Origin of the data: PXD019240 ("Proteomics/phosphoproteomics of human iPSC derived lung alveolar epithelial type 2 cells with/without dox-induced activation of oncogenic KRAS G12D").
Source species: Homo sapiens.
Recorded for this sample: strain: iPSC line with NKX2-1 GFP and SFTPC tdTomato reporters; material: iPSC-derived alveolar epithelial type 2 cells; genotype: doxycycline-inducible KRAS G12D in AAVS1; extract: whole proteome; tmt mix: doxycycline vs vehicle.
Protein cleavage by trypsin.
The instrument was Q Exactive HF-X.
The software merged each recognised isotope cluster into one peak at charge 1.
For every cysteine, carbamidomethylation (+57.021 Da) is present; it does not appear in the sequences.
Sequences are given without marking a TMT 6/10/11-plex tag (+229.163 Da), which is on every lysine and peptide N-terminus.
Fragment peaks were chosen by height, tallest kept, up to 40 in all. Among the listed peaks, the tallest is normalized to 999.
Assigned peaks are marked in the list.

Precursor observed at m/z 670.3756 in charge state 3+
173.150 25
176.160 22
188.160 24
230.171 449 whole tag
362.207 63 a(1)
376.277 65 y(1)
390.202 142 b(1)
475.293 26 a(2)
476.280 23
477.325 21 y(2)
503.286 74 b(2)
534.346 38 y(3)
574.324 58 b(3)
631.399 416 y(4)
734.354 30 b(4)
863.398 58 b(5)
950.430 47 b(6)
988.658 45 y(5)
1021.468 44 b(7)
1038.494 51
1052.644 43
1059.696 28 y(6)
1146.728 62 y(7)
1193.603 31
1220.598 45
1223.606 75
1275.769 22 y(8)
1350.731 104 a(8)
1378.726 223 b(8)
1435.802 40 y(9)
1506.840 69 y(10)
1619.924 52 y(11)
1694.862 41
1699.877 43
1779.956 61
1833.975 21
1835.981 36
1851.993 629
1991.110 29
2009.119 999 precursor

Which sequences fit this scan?
1. CLACESAKPGTK (firm)

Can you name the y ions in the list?
y1, y2, y3, y4, y5, y6, y7, y8, y9, y10 and y11.